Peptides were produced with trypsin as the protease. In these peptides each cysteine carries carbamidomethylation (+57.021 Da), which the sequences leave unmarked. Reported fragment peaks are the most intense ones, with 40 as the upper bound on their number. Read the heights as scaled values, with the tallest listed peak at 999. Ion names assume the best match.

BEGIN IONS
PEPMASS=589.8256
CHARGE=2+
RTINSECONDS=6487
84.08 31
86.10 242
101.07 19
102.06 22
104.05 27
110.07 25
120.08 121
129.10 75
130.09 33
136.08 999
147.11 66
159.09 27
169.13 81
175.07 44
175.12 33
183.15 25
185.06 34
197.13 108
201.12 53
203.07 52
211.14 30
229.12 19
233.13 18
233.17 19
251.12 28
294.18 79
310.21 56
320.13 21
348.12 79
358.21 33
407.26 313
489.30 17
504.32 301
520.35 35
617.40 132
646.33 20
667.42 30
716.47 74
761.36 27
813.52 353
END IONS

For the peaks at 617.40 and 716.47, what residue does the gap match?
Taking the difference yields 99.07, in agreement with valine (V), residue mass 99.07.

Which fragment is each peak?
136.08 immonium Y; 813.52 y7; 407.26 y3; 504.32 y4; 86.10 immonium L/I; 617.40 y5; 120.08 immonium F; 197.13 int(PV); 169.13 int(PV-CO); 348.12 b3-H2O; 294.18 y2; 129.10 y1-H2O; 716.47 y6; 147.11 y1; 310.21 int(PVL); 203.07 b2; 175.07 a2; 520.35 int(PVLPI); 185.06 b2-H2O; 358.21 int(PIF); 130.09 y1-NH3; 84.08 immonium K-NH3; 667.42 int(PVLPIF); 211.14 int(LP); 183.15 int(LP-CO)

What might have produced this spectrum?
DSYPVLPIFK (99%)

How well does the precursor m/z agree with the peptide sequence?
The m/z calculates to 589.8264, so the error is -1.4 ppm.

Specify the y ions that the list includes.
y1, y2, y3, y4, y5, y6 and y7.